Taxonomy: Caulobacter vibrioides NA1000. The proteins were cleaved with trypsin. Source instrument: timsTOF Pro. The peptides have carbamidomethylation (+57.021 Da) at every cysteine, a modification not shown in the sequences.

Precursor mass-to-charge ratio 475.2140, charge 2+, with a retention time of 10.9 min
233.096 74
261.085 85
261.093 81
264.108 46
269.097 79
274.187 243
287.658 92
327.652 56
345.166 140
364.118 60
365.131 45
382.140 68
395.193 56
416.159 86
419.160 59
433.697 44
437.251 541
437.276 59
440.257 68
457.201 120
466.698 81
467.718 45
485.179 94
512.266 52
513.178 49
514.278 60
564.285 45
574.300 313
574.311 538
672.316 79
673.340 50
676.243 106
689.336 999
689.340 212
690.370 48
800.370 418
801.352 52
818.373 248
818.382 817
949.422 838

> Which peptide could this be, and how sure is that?
1) MEDHYVR [99%]

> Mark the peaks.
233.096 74 a2
261.085 85 unknown
261.093 81 b2
264.108 46 unknown
269.097 79 unknown
274.187 243 y2
287.658 92 y4^2
327.652 56 unknown
345.166 140 y5^2
364.118 60 unknown
365.131 45 unknown
382.140 68 unknown
395.193 56 unknown
416.159 86 DHY internal
419.160 59 unknown
433.697 44 unknown
437.251 541 y3
437.276 59 unknown
440.257 68 unknown
457.201 120 unknown
466.698 81 precursor-NH3^2
467.718 45 unknown
485.179 94 a4
512.266 52 unknown
513.178 49 b4
514.278 60 unknown
564.285 45 unknown
574.300 313 unknown
574.311 538 y4
672.316 79 y5-NH3
673.340 50 unknown
676.243 106 b5
689.336 999 y5
689.340 212 unknown
690.370 48 unknown
800.370 418 y6-H2O
801.352 52 y6-NH3
818.373 248 unknown
818.382 817 y6
949.422 838 precursor

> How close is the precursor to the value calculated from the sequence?
The theoretical m/z is 475.2135, which gives an error of +1.2 ppm.

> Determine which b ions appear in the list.
b2, b4 and b5.

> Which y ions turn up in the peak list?
y2, y3, y4, y5 and y6.

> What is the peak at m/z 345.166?
The ion y5^2 accounts for m/z 345.166: the last 5 residues (DHYVR), charge 2+.